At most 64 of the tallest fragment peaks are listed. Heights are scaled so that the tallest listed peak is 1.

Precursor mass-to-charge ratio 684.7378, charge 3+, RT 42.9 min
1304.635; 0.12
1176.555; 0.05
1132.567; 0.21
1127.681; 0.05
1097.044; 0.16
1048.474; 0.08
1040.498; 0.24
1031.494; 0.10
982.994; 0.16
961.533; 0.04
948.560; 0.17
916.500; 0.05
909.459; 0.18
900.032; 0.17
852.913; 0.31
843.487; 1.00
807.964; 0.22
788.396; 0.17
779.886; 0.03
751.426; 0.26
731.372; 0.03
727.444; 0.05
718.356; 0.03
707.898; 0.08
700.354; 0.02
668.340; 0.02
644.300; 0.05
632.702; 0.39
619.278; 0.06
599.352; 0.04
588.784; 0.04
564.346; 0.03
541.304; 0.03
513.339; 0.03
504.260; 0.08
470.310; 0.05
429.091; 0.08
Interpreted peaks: 470.310 = y4, 599.352 = y5, 727.444 = y6, 1127.681 = y10, 564.346 = y10++, 707.898 = y12++, 751.426 = y13++, 807.964 = y14++, 843.487 = y15++, 900.032 = y16++, 948.560 = y17++, 632.702 = y17+++
Assignment: GVPIAISC[Propionamide]LSSLLKEPVVR
Chance of being right: 75%
Also possible: another sequence or form (confidence 25%)
Measured neutral mass: 2051.192 Da

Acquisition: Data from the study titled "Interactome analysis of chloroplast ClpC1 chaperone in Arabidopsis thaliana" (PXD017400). Biological source: Arabidopsis thaliana. Sample conditions: material: rosette leaf, StrepTactin affinity eluate. Digest: trypsin. Instrument = Q Exactive.